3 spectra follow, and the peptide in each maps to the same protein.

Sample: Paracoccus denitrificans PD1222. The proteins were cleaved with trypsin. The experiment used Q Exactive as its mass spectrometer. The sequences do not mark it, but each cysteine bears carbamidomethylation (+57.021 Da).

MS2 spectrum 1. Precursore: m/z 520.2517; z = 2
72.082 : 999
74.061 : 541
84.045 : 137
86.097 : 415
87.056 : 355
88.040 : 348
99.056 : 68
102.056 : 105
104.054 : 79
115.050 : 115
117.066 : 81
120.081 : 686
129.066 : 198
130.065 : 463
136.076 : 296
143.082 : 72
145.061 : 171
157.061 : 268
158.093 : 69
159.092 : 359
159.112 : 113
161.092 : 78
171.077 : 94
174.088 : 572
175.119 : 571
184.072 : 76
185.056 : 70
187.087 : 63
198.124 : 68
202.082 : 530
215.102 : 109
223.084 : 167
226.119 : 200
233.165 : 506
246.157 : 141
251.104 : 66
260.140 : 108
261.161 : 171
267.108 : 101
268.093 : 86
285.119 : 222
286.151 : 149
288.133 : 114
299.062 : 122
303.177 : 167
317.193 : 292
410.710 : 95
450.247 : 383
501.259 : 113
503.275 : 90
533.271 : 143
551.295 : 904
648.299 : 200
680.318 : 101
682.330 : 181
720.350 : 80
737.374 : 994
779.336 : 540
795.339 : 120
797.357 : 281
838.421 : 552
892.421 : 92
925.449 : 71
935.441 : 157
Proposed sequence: NSTWTFQR
Match probability: 99%
Peak identities:
* 175.119 = y1 +R
* 303.177 = y2 +Q
* 450.247 = y3 +F
* 551.295 = y4 +T
* 737.374 = y5 +W
* 838.421 = y6 +T
* 925.449 = y7 +S
* 202.082 = b2 +NS
* 158.093 = y1-17
* 286.151 = y2-17
* 720.350 = y5-17
* 410.710 = y6-18^2
* 184.072 = b2-18
* 185.056 = b2-17
* 285.119 = b3-18
* 87.056 = a1
* 174.088 = a2
* 260.140 = int TW-28
* 288.133 = int TW
* 74.061 = T immonium
* 84.045 = Q-17 immonium
* 120.081 = F immonium
* 159.092 = W immonium

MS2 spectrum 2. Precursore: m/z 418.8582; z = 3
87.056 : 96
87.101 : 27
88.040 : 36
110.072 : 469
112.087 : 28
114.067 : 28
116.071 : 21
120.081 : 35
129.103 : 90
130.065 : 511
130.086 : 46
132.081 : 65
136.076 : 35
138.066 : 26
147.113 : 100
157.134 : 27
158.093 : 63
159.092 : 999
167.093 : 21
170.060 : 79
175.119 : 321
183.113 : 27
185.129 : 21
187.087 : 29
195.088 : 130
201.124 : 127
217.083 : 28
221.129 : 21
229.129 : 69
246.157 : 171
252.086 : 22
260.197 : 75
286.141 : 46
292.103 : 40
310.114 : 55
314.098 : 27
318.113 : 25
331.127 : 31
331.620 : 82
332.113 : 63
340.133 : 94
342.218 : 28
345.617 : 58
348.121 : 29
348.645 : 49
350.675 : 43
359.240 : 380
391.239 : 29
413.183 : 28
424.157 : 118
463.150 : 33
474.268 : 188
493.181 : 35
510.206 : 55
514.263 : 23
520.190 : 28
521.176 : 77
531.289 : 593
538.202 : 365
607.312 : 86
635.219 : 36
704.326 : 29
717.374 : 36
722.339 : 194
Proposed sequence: HGDNNWGDIAR
Match probability: 99%
Peak identities:
* 175.119 = y1 +R
* 246.157 = y2 +A
* 359.240 = y3 +I
* 474.268 = y4 +D
* 531.289 = y5 +G
* 717.374 = y6 +W
* 195.088 = b2 +HG
* 310.114 = b3 +D
* 424.157 = b4 +N
* 538.202 = b5 +N
* 158.093 = y1-17
* 229.129 = y2-17
* 342.218 = y3-17
* 514.263 = y5-17
* 350.675 = y6-17^2
* 292.103 = b3-18
* 520.190 = b5-18
* 521.176 = b5-17
* 167.093 = a2
* 510.206 = a5
* 413.183 = parent-17^3
* 157.134 = int IA-28
* 185.129 = int IA
* 286.141 = int GDI
* 87.056 = N immonium
* 88.040 = D immonium
* 110.072 = H immonium
* 112.087 = R-17 immonium
* 159.092 = W immonium

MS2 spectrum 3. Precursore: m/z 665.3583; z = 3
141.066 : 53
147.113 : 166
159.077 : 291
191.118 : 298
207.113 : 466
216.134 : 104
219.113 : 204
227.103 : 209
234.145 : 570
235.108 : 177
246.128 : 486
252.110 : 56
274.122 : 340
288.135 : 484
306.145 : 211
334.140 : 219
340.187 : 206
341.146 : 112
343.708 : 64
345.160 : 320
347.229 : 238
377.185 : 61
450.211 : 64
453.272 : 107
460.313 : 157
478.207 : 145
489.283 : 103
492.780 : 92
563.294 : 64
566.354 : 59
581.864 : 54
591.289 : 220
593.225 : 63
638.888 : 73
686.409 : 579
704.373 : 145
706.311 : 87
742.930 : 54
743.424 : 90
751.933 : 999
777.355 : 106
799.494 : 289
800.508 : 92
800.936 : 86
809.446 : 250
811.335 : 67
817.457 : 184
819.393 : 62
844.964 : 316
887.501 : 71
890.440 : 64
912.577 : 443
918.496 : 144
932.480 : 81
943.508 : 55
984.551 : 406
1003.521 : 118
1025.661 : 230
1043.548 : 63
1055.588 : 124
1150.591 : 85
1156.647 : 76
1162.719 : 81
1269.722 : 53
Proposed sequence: ASFADPENHIILPEIISK
Match probability: 99%
Peak identities:
* 147.113 = y1 +K
* 234.145 = y2 +S
* 347.229 = y3 +I
* 460.313 = y4 +I
* 686.409 = y6 +PE
* 343.708 = y6^2
* 799.494 = y7 +L
* 912.577 = y8 +I
* 1025.661 = y9 +I
* 1162.719 = y10 +H
* 581.864 = y10^2
* 638.888 = y11^2 +N
* 751.933 = y13^2 +PE
* 809.446 = y14^2 +D
* 844.964 = y15^2 +A
* 918.496 = y16^2 +F
* 159.077 = b2 +AS
* 306.145 = b3 +F
* 377.185 = b4 +A
* 216.134 = y2-18
* 742.930 = y13-18^2
* 743.424 = y13-17^2
* 800.936 = y14-17^2
* 141.066 = b2-18
* 288.135 = b3-18
* 191.118 = int FA-28
* 207.113 = int SF-28
* 219.113 = int FA
* 227.103 = int PE
* 235.108 = int SF
* 252.110 = int NH
* 334.140 = int FAD
* 340.187 = int LPE
* 341.146 = int PEN
* 453.272 = int ILPE
* 478.207 = int PENH
* 591.289 = int PENHI
* 704.373 = int PENHII

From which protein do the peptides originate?
L-aspartate-binding protein / L-glutamate-binding protein / L-glutamine-binding protein / L-asparagine-binding protein (Pden_0793, A1B061).

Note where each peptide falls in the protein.
NSTWTFQR (104-111), ASFADPENHIILPEIISK (207-224), HGDNNWGDIAR (233-243).

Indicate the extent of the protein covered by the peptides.
Of 341 residues, they cover 37 (11%).